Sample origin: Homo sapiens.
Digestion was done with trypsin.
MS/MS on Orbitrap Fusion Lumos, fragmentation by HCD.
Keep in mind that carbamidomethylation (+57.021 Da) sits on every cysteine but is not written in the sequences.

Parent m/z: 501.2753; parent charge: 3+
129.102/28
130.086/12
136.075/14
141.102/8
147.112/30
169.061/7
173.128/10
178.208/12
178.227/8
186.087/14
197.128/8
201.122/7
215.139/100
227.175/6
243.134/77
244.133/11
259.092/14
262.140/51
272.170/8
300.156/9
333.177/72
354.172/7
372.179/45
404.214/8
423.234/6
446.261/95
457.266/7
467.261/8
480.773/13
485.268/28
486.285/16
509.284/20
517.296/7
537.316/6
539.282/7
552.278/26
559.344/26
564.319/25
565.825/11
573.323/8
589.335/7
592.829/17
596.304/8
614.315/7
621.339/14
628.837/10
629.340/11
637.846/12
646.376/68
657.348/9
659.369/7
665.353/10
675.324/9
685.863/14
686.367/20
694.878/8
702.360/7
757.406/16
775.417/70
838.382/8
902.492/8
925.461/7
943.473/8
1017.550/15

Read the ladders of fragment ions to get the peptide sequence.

The precursor, m/z 501.2753 with charge state 3+, has neutral mass 1500.804 Da.

y series | from C-terminus | start H2O + H+ (19.018):
y1 147.112: +128.094 = K
y2 262.140: +115.028 = D
y3 333.177: +71.037 = A
y4 446.261: +113.084 = L/I
y5 559.344: +113.083 = L/I
y6 646.376: +87.032 = S
y7 775.417: +129.041 = E
y(n) 1017.550: +242.133 = a mass that would fit E + L/I, or K + N
From the last y ion up to MH+: 484.26 = an unread stretch

b series | from N-terminus | start H+ (1.007):
b2 243.134: +242.127 = a mass that would fit E + L/I, or K + N
b3 372.179: +129.045 = E
b(n) 943.473: +571.294 = an unread stretch

The complement of y 1017.550 lies 113.09 from b 372.179: L/I

That gives <242.127>EL<242.133>ESLLADK; these steps do not settle the rest. Read L as L or I.

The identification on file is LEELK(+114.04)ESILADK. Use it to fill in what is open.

242.127 = LE (calculated 242.127)
242.133 = K(+114.04) (calculated 242.138)
Total: 1500.804 Da calculated, 1500.804 Da from the precursor.

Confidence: secure
Marked peaks:
y1: 147.112
y2: 262.140
y3: 333.177
y4: 446.261
y5: 559.344
y6: 646.376
y7: 775.417
y8: 1017.550
y8++: 509.284
y9++: 565.825
b2: 243.134
b3: 372.179
b7: 943.473
y1-H2O: 129.102
y1-NH3: 130.086
y2-H2O: 244.133
y7-H2O: 757.406
y10-H2O++: 621.339
y11-H2O++: 685.863
b7-H2O: 925.461
a2: 215.139
SI-CO internal: 173.128
SI internal: 201.122
IL internal: 227.175
EE internal: 259.092
LAD internal: 300.156
ELK(+114.04)-H2O internal: 467.261
ELK(+114.04) internal: 485.268
EELK(+114.04) internal: 614.315
y11-H2O++ isotope: 686.367